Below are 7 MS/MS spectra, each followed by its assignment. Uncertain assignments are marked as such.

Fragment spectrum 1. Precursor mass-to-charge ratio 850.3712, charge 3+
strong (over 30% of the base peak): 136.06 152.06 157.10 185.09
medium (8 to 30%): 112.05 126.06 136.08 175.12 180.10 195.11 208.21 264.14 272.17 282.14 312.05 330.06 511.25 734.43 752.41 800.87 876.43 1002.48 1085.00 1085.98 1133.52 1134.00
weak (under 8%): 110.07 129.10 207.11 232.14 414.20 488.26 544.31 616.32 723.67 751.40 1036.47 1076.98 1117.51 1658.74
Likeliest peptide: SPPPPTSQPHSGYDGS(ph)PYQQQGR with an M+1 precursor (confidence 0.99)
Identified fragments: 110.07 is H immonium, 136.08 is Y immonium, 157.10 is a2+, 175.12 is y1+, 185.09 is b2+, 195.11 is PP internal, 232.14 is y2+, 264.14 is b3-H2O+, 282.14 is b3+, 414.20 is PTSQ internal, 488.26 is y4+, 511.25 is PPTSQ internal, 616.32 is y5+, 876.43 is y7+, 1002.48 is y9-H3PO4+, 1036.47 is y19-H3PO4++, 1085.00 is y20-H3PO4++, 1117.51 is y10-H3PO4+, 1133.52 is y21-H3PO4++, 1134.00 is y20++, 1658.74 is y15-H3PO4+

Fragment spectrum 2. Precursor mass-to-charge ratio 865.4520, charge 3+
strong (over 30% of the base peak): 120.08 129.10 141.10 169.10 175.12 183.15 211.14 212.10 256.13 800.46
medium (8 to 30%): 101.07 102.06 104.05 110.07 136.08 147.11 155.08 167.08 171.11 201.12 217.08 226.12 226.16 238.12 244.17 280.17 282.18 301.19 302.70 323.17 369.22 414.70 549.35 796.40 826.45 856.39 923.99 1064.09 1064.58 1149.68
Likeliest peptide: IPASPAISTSALYSPRT(ph)PLSAASVR with an M+1 precursor (confidence 0.25) / IPASPAISTSALYS(ph)PRTPLSAASVR with an M+1 precursor (confidence 0.20) / IPASPAIS(ph)TSALYSPRTPLSAASVR with an M+1 precursor (confidence 0.05) / IPASPAISTS(ph)ALYSPRTPLSAASVR with an M+1 precursor (confidence 0.05)
Identified fragments, taking the likeliest candidate: 136.08 is Y immonium, 175.12 is y1+, 183.15 is a2+, 211.14 is b2+, 238.12 is PAS-H2O internal, 256.13 is PAS internal, 282.18 is b3+, 369.22 is b4+, 800.46 is y8+, 1064.09 is y21-H3PO4++, 1064.58 is y21-H3PO4++ M+1

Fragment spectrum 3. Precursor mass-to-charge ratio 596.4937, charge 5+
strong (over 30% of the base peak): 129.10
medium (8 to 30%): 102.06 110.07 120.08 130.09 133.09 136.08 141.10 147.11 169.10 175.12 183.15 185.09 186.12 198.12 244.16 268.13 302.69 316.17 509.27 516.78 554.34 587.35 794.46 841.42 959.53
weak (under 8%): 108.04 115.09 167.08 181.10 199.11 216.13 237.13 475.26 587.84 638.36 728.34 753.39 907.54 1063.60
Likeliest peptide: LGHSEFGLPIQSAAPSTPGT(ph)PVDSTFKR with an M+1 precursor (confidence 0.60) / LGHSEFGLPIQSAAPST(ph)PGTPVDSTFKR with an M+1 precursor (confidence 0.15) / LGHSEFGLPIQSAAPS(ph)TPGTPVDSTFKR with an M+1 precursor (confidence 0.05)
Identified fragments, taking the likeliest candidate: 102.06 is E immonium, 110.07 is H immonium, 120.08 is F immonium, 175.12 is y1+, 475.26 is y8++, 516.78 is y9-H3PO4++, 638.36 is y5+, 728.34 is b7+, 753.39 is y6+, 841.42 is b8+

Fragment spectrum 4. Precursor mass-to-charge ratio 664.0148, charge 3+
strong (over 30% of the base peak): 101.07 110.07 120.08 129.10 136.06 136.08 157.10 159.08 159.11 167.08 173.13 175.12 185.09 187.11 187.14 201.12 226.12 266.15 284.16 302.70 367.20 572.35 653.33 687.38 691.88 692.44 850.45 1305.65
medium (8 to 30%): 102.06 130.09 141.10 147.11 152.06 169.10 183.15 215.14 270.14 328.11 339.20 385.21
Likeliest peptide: VSPSVTIPDDKYDALVNR with an M+1 precursor (confidence 0.90)
Identified fragments: 136.08 is Y immonium, 159.11 is a2+, 169.10 is b2-H2O+, 175.12 is y1+, 187.11 is b2+, 266.15 is b3-H2O+, 284.16 is b3+, 328.11 is PDD internal, 385.21 is PSVT internal, 572.35 is y5+, 653.33 is y11++, 687.38 is y6+, 850.45 is y7+, 1305.65 is y11+

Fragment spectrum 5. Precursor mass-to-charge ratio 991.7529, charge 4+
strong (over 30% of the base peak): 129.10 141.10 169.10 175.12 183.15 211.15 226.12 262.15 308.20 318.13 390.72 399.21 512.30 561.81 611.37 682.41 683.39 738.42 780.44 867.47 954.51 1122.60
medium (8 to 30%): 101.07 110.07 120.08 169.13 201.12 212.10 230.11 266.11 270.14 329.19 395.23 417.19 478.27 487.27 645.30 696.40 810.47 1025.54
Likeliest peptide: MWVVESAS(ph)PSPSAPATPLLQASSLPPLSTLSPPVASPGR with an M+1 precursor (confidence 0.45) / MWVVESASPS(ph)PSAPATPLLQASSLPPLSTLSPPVASPGR with an M+1 precursor (confidence 0.25) / MWVVES(ph)ASPSPSAPATPLLQASSLPPLSTLSPPVASPGR with an M+1 precursor (confidence 0.05) / MWVVESASPSPSAPAT(ph)PLLQASSLPPLSTLSPPVASPGR with an M+1 precursor (confidence 0.05)
Identified fragments, taking the likeliest candidate: 101.07 is Q immonium, 175.12 is y1+, 270.14 is PAT internal, 308.20 is LPP internal, 318.13 is b2+, 329.19 is y3+, 390.72 is y8++, 395.23 is SLPP internal, 417.19 is b3+, 487.27 is y5+, 645.30 is b5+, 683.39 is y7+, 738.42 is y15++, 780.44 is y8+, 867.47 is y9+

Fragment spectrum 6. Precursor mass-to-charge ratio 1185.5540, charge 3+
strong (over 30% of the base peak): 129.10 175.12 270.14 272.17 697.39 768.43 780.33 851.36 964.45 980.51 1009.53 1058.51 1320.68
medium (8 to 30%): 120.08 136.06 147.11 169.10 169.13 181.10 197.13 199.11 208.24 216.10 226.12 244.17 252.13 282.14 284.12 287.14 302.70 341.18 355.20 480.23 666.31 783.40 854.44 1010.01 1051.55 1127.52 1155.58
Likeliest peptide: TSQQADGGAALPEKPVTMAT(ph)EAPTAAPDAPVADAPK (confidence 0.20) / TSQQADGGAALPEKPVT(ph)MATEAPTAAPDAPVADAPK (confidence 0.15) / TS(ph)QQADGGAALPEKPVTMATEAPTAAPDAPVADAPK (confidence 0.10) / T(ph)SQQADGGAALPEKPVTMATEAPTAAPDAPVADAPK (confidence 0.10)
Identified fragments, taking the likeliest candidate: 129.10 is y1-H2O+, 147.11 is y1+, 244.17 is y2+, 252.13 is APT-H2O internal, 270.14 is APT internal, 284.12 is APD internal, 341.18 is APTA internal, 355.20 is PEK internal, 697.39 is y7+, 768.43 is y8+, 980.51 is y10+, 1051.55 is y11+, 1320.68 is y14+

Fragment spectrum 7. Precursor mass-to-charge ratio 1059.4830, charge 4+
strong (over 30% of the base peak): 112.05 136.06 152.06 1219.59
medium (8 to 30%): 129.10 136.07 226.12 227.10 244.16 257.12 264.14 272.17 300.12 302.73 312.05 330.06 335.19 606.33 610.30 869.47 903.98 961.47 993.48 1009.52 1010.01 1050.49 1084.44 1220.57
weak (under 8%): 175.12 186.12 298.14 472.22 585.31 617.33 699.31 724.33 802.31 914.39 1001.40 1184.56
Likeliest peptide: TVQQQQSQQQLPPDSPVEAQT(ph)PSDASGTPSSEEQNLSTK with an M+2 precursor (confidence 0.20) / TVQQQQSQQQLPPDS(ph)PVEAQTPSDASGTPSSEEQNLSTK with an M+2 precursor (confidence 0.15) / TVQQQQSQQQLPPDSPVEAQTPSDASGT(ph)PSSEEQNLSTK with an M+2 precursor (confidence 0.10) / TVQQQQSQQQLPPDSPVEAQTPSDAS(ph)GTPSSEEQNLSTK with an M+2 precursor (confidence 0.05)
Identified fragments, taking the likeliest candidate: 129.10 is y1-H2O+, 335.19 is y3+, 585.31 is b5+, 610.30 is y11++, 724.33 is y14-NH3++, 1184.56 is b10+, 1219.59 is y11+

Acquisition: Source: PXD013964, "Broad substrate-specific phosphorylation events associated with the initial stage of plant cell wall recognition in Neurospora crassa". Source species: Neurospora crassa. Digestion was done with trypsin. Measured on Q Exactive.